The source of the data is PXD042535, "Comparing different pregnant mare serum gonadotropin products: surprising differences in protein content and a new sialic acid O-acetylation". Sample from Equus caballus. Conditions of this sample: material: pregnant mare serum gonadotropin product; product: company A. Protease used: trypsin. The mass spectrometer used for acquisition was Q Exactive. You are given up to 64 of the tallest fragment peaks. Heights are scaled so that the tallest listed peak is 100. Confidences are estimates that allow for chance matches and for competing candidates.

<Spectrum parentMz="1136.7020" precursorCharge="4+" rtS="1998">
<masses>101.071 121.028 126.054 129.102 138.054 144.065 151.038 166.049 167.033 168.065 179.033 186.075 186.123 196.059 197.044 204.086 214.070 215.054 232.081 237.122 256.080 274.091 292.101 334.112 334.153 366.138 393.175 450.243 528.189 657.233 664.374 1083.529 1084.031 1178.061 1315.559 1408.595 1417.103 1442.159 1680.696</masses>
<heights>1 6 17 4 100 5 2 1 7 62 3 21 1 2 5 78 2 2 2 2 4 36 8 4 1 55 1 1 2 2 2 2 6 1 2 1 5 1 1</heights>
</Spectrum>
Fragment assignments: no assignments
Proposed peptide: unassigned